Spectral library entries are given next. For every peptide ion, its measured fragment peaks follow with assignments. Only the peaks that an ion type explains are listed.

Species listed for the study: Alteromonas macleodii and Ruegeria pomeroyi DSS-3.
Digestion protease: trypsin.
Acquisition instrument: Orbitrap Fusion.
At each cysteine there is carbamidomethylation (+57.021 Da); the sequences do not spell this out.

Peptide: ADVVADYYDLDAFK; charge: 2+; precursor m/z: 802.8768
159.0762 6 a2
171.1127 8 int VA
171.1491 15 int VV-CO
187.0712 23 b2
187.1070 5 int DV-CO
199.1439 9 int VV
201.1228 4 int DL-CO
215.1024 5 int DV
229.1180 5 int DL
251.1022 7 int DY-CO
258.1447 18 a3
279.0972 11 int DY
286.1395 100 b3
294.1809 14 y2
300.1559 5 int LDA
314.1706 5 int DVV
344.1448 6 int DLD
350.1346 12 int ADY
357.2139 8 a4
365.2182 23 y3
385.2079 16 b4
415.1825 6 int DLDA
442.1600 9 int DYY
480.2453 21 y4
507.2078 8 int YDLD
513.1962 3 int ADYY
557.1846 6 int DYYD
593.3293 20 y5
708.3546 17 y6
871.4196 21 y7
1034.4825 23 y8
1149.5094 29 y9
1220.5464 50 y10
1319.6130 17 y11
Assignment confidence: 99%

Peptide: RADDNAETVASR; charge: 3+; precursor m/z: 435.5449
157.1090 3 y1-H2O
158.0932 12 y1-NH3
159.0773 3 int AS
173.1293 18 int TV-CO
175.1198 26 y1
201.0878 4 int AE
201.1242 8 int TV
216.6328 3 y4++
228.1466 9 b2
245.1255 14 y2-NH3
262.1522 19 y2
286.6263 3 b5++
315.1787 5 a3
316.1625 13 y3-NH3
322.1442 3 b6++
326.1461 3 b3-NH3
333.1894 91 y3
343.1737 24 b3
415.2313 3 y4-NH3
432.2587 48 y4
441.1741 6 b4-NH3
458.2009 69 b4
515.2957 5 y5-H2O
533.3068 96 y5
544.2476 4 a5
555.2186 10 b5-NH3
572.2449 100 b5
615.2872 36 a6
625.2722 3 b6-H2O
643.2822 53 b6
644.3408 13 y6-H2O
662.3493 25 y6
715.3770 3 y7-H2O
744.3306 8 a7
755.2998 6 b7-NH3
772.3249 20 b7
855.3627 11 b8-H2O
873.3713 4 b8
Assignment confidence: 99%

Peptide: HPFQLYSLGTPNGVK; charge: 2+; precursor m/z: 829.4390
212.1026 5 int PN
217.1334 12 int PF-CO
235.1186 100 b2
242.1502 3 int QL
245.1278 5 int PF
246.1798 4 y2
269.1247 23 int PNG
276.1339 4 int FQ
303.2030 13 y3
364.1761 55 b3-H2O
368.1940 5 int PNGV
373.1873 17 int PFQ
486.2721 4 int PFQL
497.2726 11 y5-NH3
514.2984 43 y5
672.3675 20 y7
785.4417 5 y8
820.4304 68 prec-H2O++
872.4797 15 y9
1035.5460 13 y10
1126.5674 12 b10-H2O
1148.6257 10 y11
1259.6637 5 y12-NH3
1276.6985 5 y12
1423.7842 19 y13
Assignment confidence: 99%

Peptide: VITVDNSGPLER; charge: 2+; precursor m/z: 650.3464
158.0920 6 y1-NH3
173.1281 34 int TV-CO
175.1188 43 y1
183.1126 4 int TV-H2O
183.1489 3 int PL-CO
185.1644 100 a2
187.1436 4 int IT-CO
197.1280 12 int IT-H2O
201.1228 17 int TV
211.1437 4 int PL
213.1593 61 b2
215.1384 18 int IT
268.1653 6 int GPL
296.1954 24 b3-H2O
314.2060 19 b3
514.3004 5 y4
571.3168 20 y5
658.3474 21 y6
755.3618 6 y7-NH3
772.3953 38 y7
887.4186 60 y8
986.4883 28 y9
1070.5149 6 y10-NH3
1087.5336 89 y10
Assignment confidence: 99%